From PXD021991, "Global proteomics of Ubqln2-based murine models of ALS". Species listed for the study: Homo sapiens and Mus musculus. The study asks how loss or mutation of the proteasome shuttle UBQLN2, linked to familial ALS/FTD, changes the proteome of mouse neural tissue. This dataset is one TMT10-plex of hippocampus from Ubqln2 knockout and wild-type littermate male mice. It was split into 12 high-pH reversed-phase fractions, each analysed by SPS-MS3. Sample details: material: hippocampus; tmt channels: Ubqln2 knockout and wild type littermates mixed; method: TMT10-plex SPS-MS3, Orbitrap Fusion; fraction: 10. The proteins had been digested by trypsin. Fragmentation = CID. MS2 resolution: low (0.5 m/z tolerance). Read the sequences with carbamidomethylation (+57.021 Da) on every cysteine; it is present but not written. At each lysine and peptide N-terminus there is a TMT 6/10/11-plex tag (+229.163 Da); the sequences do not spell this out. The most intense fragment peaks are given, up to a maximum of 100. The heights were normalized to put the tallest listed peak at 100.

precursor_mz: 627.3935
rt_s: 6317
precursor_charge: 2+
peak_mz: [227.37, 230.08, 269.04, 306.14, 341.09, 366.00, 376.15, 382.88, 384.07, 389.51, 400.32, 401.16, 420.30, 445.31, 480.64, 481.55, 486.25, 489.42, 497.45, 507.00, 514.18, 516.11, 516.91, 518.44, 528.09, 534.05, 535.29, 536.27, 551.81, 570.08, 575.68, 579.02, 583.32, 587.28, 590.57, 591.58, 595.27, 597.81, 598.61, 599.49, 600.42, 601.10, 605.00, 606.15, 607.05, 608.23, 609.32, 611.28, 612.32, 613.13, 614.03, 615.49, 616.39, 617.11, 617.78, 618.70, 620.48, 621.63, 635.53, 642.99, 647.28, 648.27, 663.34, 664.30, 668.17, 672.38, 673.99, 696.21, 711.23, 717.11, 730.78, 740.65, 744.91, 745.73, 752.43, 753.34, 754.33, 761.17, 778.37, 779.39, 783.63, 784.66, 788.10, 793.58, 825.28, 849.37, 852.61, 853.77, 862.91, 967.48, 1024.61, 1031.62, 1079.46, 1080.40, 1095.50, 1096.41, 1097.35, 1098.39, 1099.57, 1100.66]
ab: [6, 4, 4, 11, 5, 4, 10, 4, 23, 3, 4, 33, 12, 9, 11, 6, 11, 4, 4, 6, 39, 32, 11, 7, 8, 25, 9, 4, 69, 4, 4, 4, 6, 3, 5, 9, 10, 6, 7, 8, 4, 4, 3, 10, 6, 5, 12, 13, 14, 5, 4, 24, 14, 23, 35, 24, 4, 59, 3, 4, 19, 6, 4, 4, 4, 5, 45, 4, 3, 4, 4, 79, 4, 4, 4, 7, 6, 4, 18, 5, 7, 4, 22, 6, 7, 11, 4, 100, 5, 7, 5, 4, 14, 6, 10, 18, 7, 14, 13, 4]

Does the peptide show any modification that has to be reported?
No modification to report.

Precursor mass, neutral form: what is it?
Take the m/z, subtract 1.00728, multiply what remains by 2, and you get 1252.772 Da.

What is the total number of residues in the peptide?
The peptide has 9 residues.

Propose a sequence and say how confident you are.
GNIILIPER
Probability: 0.95

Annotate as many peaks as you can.
384.07 b2-NH3 or y3-NH3, 401.16 y3 or b2, 486.25 a3, 514.18 y4 or b3, 609.32 b4-H2O or y5-H2O, 740.65 y6, 853.77 y7 or b6, 967.48 y8, 1079.46 b8, 1080.40 b8 M+1

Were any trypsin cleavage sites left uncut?
Missed cleavages: none.

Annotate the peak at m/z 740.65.
At m/z 740.65: y6, corresponding to the last 6 residues (ILIPER), charge 1+.